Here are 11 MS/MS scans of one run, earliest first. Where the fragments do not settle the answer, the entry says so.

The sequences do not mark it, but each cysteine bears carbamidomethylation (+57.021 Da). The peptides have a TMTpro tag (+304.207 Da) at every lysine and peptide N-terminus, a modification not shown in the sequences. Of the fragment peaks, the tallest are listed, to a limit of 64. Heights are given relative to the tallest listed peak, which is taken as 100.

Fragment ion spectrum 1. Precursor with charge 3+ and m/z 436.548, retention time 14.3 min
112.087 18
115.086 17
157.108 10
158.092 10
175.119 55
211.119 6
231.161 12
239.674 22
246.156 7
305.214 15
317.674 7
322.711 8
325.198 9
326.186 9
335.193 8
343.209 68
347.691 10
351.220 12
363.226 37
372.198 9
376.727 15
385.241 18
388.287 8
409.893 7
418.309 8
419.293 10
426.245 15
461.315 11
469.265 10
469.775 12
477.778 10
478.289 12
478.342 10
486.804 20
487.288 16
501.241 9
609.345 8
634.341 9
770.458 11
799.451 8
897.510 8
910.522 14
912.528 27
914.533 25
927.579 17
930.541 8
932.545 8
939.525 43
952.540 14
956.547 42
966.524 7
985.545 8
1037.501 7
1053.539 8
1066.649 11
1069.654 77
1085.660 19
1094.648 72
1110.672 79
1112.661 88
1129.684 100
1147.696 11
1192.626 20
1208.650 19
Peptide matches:
1. RS(+79.97)RT(+79.97)PAR, probability 0.80
Annotated peaks:
- immonium R-NH3, 112.087
- y1-H2O, 157.108
- y1-NH3, 158.092
- y1, 175.119
- b1++, 231.161
- y2, 246.156
- tag ion, 305.214
- y3-H2O, 325.198
- y3-NH3, 326.186
- y3, 343.209
- y4-H3PO4, 426.245
- b1, 461.315

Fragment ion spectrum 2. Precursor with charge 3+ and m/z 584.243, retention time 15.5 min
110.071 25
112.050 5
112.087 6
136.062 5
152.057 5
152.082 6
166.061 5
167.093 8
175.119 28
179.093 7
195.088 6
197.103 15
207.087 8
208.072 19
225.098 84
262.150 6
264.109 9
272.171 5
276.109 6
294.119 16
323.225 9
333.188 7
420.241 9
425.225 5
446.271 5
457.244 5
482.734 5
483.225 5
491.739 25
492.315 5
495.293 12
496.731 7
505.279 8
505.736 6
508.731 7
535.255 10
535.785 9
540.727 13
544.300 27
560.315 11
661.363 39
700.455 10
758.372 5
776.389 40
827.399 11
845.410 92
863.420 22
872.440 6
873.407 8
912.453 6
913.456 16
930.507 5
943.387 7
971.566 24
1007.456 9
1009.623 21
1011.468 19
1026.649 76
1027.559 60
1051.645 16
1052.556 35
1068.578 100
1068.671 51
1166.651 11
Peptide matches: unassigned

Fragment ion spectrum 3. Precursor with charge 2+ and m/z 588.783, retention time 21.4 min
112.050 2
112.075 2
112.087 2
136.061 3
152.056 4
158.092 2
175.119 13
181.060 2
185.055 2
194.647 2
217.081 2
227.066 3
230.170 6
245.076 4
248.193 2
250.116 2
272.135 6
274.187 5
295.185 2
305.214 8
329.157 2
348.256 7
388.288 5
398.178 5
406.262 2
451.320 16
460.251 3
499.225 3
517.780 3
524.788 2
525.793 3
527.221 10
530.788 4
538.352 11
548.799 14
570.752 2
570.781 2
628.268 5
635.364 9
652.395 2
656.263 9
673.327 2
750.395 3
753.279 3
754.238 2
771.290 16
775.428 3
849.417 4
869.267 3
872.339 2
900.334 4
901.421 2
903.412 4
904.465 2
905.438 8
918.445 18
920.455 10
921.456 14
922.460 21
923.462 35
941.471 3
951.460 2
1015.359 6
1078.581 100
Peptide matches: none found

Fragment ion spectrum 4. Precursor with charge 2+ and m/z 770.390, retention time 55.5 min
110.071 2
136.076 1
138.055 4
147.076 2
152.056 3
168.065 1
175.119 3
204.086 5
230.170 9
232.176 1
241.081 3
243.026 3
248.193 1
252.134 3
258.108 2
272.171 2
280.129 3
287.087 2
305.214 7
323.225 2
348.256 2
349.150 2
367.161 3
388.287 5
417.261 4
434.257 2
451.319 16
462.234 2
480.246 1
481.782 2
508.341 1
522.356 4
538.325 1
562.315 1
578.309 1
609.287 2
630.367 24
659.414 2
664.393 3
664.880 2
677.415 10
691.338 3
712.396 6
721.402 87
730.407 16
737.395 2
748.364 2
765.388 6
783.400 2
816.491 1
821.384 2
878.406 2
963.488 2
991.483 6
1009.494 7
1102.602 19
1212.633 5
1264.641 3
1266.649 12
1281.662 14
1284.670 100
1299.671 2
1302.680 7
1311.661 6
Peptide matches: not identified

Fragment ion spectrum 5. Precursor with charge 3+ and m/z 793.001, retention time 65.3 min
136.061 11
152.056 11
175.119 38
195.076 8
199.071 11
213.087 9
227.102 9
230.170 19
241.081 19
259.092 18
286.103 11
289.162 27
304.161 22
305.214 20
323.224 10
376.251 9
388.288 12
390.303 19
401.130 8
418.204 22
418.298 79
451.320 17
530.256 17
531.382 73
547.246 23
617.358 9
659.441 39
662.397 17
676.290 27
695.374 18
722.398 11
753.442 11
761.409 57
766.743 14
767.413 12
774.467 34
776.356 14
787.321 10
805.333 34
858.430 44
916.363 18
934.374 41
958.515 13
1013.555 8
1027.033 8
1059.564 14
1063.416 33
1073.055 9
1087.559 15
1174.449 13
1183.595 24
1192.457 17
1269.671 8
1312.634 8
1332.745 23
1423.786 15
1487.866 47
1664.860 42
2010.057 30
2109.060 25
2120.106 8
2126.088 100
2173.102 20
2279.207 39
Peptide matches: no confident match

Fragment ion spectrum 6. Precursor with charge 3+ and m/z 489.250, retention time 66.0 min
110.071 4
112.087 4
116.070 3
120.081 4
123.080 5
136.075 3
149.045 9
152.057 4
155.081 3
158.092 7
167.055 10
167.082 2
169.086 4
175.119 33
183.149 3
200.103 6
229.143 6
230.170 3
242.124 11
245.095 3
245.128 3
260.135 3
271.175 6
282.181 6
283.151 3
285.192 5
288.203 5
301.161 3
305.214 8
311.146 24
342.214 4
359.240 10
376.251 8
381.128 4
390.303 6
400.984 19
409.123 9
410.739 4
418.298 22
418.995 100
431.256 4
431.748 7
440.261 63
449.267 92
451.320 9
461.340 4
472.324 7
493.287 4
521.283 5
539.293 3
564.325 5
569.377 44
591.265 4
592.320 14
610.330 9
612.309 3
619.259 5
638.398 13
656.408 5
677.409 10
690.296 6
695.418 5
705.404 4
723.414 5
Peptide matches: no reliable match

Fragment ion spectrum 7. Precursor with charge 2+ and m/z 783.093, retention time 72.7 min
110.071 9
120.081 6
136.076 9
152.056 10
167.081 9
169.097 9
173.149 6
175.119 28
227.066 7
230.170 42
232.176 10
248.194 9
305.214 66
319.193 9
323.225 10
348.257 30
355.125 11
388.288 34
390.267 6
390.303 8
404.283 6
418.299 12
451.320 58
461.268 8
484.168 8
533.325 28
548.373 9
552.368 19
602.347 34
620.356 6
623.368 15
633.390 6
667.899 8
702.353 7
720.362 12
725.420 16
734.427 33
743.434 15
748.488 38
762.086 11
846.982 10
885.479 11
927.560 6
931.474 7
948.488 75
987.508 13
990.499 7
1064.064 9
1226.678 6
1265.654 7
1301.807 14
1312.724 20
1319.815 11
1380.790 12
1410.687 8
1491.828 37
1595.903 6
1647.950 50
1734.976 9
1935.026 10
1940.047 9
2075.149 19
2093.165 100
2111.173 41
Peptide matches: not identified

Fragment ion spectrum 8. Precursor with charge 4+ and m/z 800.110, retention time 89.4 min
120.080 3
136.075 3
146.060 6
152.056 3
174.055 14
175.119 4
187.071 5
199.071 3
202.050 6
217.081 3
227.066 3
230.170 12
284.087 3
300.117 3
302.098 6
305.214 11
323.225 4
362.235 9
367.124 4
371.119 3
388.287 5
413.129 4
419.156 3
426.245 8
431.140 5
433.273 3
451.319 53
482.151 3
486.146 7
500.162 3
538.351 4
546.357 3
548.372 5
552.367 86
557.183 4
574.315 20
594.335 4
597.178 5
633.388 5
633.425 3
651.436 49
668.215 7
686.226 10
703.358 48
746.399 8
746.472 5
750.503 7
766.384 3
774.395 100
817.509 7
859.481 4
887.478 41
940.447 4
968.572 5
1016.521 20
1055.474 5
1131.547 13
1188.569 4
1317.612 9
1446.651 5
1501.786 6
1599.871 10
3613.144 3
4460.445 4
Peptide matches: none found

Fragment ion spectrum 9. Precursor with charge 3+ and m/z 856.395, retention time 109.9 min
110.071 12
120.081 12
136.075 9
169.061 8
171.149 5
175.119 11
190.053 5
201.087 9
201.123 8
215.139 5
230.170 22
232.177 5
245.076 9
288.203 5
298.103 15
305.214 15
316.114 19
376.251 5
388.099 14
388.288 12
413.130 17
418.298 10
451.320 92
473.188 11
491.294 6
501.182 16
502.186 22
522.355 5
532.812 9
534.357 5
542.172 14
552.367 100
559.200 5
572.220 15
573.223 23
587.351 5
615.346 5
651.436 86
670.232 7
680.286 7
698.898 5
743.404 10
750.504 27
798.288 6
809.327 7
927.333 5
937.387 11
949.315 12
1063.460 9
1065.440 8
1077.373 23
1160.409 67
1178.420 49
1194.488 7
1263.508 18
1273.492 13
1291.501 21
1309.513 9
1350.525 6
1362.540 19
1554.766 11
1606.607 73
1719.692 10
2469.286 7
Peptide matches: unassigned

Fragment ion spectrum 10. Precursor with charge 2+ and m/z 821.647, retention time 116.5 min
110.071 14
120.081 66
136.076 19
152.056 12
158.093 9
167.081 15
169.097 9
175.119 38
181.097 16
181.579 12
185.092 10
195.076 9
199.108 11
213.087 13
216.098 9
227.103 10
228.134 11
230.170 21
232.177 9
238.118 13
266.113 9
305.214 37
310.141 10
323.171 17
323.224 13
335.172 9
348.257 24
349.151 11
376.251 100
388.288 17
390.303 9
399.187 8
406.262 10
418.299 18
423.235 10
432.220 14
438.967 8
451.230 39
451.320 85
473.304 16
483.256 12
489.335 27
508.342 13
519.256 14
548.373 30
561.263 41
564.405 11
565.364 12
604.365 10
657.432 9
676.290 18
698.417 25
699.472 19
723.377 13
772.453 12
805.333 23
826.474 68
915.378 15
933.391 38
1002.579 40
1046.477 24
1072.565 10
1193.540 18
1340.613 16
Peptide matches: unassigned

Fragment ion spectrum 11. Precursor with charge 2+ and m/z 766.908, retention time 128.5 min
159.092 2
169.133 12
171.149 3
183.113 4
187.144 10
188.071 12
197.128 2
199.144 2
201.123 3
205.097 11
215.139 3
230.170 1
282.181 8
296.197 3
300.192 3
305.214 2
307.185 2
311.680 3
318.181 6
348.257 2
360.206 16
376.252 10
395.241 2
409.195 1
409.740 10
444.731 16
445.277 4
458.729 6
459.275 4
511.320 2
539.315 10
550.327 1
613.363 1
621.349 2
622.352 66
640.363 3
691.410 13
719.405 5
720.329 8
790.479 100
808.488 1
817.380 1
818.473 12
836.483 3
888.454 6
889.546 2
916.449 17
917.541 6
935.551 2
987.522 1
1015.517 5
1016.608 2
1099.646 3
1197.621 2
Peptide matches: unidentified

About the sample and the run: Organism of origin: Mus musculus. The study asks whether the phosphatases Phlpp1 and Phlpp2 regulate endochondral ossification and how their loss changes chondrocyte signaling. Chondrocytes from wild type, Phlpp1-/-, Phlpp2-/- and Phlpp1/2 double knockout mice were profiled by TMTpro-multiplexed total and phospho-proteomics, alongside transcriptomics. Recorded for this sample: material: chondrocytes; extract: phosphopeptide enriched (Fe-NTA); fraction: 05. Proteins were cut into peptides with trypsin. Measured on Orbitrap Fusion Lumos.